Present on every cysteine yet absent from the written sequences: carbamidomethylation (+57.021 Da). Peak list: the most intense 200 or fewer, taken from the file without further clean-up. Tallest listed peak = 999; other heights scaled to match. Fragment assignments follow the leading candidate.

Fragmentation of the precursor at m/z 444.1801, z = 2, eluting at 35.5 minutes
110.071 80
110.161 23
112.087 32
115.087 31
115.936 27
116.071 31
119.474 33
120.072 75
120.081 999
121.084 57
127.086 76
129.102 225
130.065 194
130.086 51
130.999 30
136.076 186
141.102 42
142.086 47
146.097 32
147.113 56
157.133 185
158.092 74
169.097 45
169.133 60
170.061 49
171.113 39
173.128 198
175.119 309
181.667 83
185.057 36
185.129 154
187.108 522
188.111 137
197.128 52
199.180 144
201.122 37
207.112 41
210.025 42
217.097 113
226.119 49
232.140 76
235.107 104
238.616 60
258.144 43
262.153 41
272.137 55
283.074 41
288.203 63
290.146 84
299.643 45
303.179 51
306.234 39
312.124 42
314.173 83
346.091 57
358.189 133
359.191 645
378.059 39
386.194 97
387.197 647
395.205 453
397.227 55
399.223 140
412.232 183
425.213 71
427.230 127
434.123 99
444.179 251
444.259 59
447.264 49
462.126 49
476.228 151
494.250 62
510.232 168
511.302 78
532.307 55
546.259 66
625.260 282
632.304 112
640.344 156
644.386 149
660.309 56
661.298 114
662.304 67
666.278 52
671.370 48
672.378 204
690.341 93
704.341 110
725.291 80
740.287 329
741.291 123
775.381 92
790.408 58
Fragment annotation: 112.087 immonium R-NH3 | 120.081 immonium F | 121.084 immonium F iso1 | 136.076 immonium Y | 158.092 y1-NH3 | 175.119 y1 | 232.140 y2 | 235.107 a2 | 346.091 internal DDD | 395.205 y3 | 444.179 precursor^2 | 510.232 y4 | 625.260 y5 | 740.287 y6 | 741.291 y6 iso1
Matches:
  FDDDYGR (confidence 99%)
Chemical formula: C38H50N10O15
Calculated mass: 886.3457 Da
Error: -0.1 ppm
Intensity explained: 31%
Bond coverage: 6 of 6
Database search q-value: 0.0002
Protein: Cell division protein SepF (sepF, P9WGJ5)
Location: 38-44
Protein's organism: Mycobacterium tuberculosis
Residues the ladder does not order: none

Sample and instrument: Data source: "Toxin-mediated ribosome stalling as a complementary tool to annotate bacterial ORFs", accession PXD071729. Organism(s): Mycobacterium tuberculosis H37Rv. Protein cleavage by trypsin. Instrument of acquisition: Orbitrap Eclipse.